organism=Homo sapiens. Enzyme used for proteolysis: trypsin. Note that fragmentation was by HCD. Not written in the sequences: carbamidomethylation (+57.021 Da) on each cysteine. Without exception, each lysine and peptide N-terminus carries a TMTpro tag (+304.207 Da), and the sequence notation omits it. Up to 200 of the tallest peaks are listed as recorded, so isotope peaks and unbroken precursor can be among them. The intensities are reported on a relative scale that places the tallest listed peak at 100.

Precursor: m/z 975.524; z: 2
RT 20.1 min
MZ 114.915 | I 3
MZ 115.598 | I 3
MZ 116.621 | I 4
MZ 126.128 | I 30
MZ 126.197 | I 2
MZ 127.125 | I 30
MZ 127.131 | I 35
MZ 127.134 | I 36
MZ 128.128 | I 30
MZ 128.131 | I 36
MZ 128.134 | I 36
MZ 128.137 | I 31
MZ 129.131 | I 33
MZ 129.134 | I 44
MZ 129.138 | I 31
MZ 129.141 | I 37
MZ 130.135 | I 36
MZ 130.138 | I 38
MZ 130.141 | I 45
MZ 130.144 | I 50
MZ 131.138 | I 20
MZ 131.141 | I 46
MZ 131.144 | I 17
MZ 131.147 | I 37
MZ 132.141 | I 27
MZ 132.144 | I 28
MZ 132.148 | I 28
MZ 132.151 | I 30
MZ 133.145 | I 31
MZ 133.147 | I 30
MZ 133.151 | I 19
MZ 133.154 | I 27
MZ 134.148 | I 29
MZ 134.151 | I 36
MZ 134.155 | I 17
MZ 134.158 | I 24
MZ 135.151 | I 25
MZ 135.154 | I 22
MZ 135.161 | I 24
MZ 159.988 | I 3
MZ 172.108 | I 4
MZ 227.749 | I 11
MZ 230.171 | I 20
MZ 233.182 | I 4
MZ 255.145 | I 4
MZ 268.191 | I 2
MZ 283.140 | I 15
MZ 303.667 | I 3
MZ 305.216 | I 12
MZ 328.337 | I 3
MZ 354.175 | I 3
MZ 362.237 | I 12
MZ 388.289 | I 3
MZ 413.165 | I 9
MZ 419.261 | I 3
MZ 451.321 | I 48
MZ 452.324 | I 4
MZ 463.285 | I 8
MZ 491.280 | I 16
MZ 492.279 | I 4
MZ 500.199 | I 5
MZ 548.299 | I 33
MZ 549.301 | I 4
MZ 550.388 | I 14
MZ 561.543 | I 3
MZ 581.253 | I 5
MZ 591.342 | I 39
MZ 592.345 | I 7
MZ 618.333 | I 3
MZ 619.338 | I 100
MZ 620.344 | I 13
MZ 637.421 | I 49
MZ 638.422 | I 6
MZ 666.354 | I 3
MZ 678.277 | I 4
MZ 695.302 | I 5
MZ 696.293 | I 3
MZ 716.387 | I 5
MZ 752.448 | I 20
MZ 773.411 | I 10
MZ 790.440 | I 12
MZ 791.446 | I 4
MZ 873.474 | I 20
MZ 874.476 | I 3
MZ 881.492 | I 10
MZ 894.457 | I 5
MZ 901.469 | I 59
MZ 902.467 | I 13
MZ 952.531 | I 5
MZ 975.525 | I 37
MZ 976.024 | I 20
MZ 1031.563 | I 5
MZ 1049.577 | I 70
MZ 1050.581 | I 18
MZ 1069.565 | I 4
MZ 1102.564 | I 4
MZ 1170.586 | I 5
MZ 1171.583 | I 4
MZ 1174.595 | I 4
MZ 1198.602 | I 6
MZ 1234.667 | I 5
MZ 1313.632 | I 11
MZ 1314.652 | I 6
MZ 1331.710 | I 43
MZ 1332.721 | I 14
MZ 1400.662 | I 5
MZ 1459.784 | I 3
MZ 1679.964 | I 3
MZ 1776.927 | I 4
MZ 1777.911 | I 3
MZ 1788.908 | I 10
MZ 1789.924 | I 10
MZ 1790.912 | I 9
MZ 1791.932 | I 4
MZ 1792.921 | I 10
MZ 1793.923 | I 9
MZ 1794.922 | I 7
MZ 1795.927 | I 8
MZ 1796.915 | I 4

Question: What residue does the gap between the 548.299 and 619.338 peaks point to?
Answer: Delta = 71.039; match: alanine (A) (residue mass 71.037).

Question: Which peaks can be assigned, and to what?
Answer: y1 (451.32); y2 (550.39); y3 (637.42); y4 (752.45); y5 (881.49); y6 (952.53); y7 (1049.58); y9 (1234.67); y10 (1331.71); y10 2+ (666.35); y12 (1459.78); b1 (362.24); b2 (491.28); b3 (548.30); b4 (619.34); b5 (716.39); b6 (773.41); b7 (901.47); b9 (1069.57); b10 (1198.60); b11 (1313.63); b12 (1400.66); y7-H2O (1031.56); a2 (463.29); a4 (591.34); a7 (873.47); precursor 2+ (975.53); PGQ internal (283.14); APGQ internal (354.18); PAED internal (413.17); PAEDS internal (500.20); cleaved tag (305.22); reporter ion (126.13); reporter ion (127.13); reporter ion (127.13); reporter ion (127.13); reporter ion (128.13); reporter ion (128.13); reporter ion (128.13); reporter ion (128.14); reporter ion (129.13); reporter ion (129.13); reporter ion (129.14); reporter ion (129.14); reporter ion (130.14); reporter ion (130.14); reporter ion (130.14); reporter ion (130.14); reporter ion (131.14); reporter ion (131.14); reporter ion (131.14); reporter ion (131.15); reporter ion (132.14); reporter ion (132.14); reporter ion (132.15); reporter ion (132.15); reporter ion (133.15); reporter ion (133.15); reporter ion (133.15); reporter ion (133.15); reporter ion (134.15); reporter ion (134.15); reporter ion (134.16); reporter ion (134.16); reporter ion (135.15); reporter ion (135.15); reporter ion (135.16); y1 13C (452.32); b2 13C (492.28); b3 13C (549.30); a4 13C (592.35); b4 13C (620.34); y3 13C (638.42); a7 13C (874.48); b7 13C (902.47); precursor 2+ 13C (976.02); y7 13C (1050.58); y10 13C (1332.72)

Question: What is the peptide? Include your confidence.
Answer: GEGAPGQPAEDSVK (99%)

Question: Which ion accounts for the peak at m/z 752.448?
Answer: At m/z 752.448 the ion is y4, which denotes the last 4 residues (DSVK), charge 1+.